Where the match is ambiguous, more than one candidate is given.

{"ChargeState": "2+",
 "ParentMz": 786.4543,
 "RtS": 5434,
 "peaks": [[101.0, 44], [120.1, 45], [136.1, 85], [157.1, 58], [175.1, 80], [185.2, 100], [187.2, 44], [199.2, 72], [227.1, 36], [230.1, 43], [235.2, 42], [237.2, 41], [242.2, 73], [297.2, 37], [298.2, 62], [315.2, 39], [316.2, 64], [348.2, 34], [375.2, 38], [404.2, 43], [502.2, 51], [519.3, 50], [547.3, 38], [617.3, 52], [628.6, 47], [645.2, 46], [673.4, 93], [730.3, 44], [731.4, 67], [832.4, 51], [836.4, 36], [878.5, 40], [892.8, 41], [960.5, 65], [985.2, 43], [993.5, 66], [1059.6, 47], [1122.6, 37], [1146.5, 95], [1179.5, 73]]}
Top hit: ALIQSVQTAIDATIK
How sure: 99%
Modified residues: none
Error: +0.7 ppm
Explained intensity: 32%
Protein match: Putative virion structural protein 20 (SPN3US_0167, G5DER0)
Protein positions: 227-241
Taxon: Salmonella phage
Order taken from the database: A1-L2, A9-I10, D11-K15
Identified fragments: 547.3 (y5) | 731.4 (y7) | 832.4 (y8) | 960.5 (y9) | 1059.6 (y10) | 1146.5 (y11) | 185.2 (b2) | 298.2 (b3) | 242.2 (y2-H2O) | 1122.6 (b11-H2O) | 157.1 (a2)

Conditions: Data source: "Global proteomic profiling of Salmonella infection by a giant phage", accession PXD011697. Material from Salmonella phage SPN3US was analysed. Experimental condition: material: cells; medium: M9CA medium with glucose. The proteins were cleaved with trypsin. Data were collected on Orbitrap Fusion Lumos. The fragment scans are low resolution (about ±0.5 m/z).